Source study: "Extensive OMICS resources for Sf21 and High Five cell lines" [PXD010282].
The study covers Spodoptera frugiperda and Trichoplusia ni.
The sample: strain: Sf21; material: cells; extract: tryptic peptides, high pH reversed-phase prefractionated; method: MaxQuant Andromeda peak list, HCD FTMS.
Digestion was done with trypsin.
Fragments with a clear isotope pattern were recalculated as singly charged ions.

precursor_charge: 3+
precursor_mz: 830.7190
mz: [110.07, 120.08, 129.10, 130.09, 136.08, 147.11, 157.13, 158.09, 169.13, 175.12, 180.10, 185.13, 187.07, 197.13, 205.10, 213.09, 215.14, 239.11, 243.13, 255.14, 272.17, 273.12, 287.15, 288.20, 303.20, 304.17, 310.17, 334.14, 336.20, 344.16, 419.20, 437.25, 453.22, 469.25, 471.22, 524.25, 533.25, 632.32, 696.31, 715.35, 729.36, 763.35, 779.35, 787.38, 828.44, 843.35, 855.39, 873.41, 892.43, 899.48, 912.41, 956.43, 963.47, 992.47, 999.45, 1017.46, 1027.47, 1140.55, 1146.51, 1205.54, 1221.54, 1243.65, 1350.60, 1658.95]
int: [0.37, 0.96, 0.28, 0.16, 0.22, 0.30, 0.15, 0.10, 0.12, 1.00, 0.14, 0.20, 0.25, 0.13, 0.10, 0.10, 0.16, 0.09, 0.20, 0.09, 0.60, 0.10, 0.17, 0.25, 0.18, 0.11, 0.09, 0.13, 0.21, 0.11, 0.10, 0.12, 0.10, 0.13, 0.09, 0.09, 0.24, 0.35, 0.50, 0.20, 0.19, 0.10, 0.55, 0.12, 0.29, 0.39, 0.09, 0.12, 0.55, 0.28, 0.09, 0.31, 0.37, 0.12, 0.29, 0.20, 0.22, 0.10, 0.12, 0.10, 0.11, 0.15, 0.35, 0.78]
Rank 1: VVHTYEGSGSFGELALM[Oxidation]YNM[Oxidation]PR (99%)
PTMs: oxidation on M17 and oxidation on M20
Monoisotopic mass: 2489.1355 Da
Precursor mass error: -0.1 ppm
Precursor neutral mass: 2489.135 Da
Stretches of unproven order: Y5-E6, G7-S8, G9-S10, F11-G12, N19-M20
Peaks accounted for: 175.12: y1; 272.17: y2; 533.25: y4; 696.31: y5; 843.35: y6; 956.43: y7; 1027.47: y8; 1140.55: y9; 1146.51: y20++; 336.20: b3; 437.25: b4; 729.36: b6; 873.41: b8; 1017.46: b10; 1221.54: b12; 1350.60: b13; 158.09: y1-NH3; 255.14: y2-NH3; 469.25: y4-CH4SO; 632.32: y5-CH4SO; 779.35: y6-CH4SO; 892.43: y7-CH4SO; 963.47: y8-CH4SO; 855.39: b8-H2O; 912.41: b9-H2O; 999.45: b10-H2O; 157.13: internal LA-CO; 185.13: internal LA; 187.07: internal EG; 205.10: internal FG; 215.14: internal EL-CO; 239.11: internal HT; 243.13: internal EL; 334.14: internal FGE; 110.07: H immonium; 120.08: F immonium; 136.08: Y immonium